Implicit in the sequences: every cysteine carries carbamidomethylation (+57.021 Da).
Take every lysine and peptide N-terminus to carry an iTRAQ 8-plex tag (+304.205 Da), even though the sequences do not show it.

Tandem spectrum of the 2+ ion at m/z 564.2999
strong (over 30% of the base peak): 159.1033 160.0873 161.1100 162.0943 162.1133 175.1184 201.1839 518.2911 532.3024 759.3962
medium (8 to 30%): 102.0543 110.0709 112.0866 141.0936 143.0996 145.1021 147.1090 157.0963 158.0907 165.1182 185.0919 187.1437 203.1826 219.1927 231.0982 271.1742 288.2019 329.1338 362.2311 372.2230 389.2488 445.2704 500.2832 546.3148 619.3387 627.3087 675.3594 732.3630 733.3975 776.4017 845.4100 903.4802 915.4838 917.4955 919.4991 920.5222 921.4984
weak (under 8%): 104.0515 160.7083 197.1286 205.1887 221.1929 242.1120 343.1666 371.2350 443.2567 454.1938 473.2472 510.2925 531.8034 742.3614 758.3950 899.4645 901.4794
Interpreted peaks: 102.0543 [imm(E)]; 104.0515 [imm(M)]; 112.0866 [imm(R-NH3)]; 158.0907 [y1-NH3]; 175.1184 [y1]; 271.1742 [y2-NH3]; 288.2019 [y2]; 362.2311 [b1]; 371.2350 [y3-H2O]; 372.2230 [y3-NH3]; 389.2488 [y3]; 445.2704 [b2-CH4SO]; 500.2832 [y4-H2O]; 518.2911 [y4]; 532.3024 [parent-CH4SO 2+]; 546.3148 [b3-CH4SO]; 619.3387 [y5]; 675.3594 [b4-CH4SO]; 776.4017 [b5-CH4SO]
Sequences that fit:
#1 GM[Oxidation]TETIR (90%)
Molecular formula: C39[13C]7H82N13[15N]O16S
Matched intensity: 37%
Order not fixed by the main ion series: none

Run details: Species sampled: Phaeodactylum tricornutum. Recorded for this sample: material: cells; fraction: fraction 2. The mass spectrometer used for acquisition was LTQ Orbitrap Velos.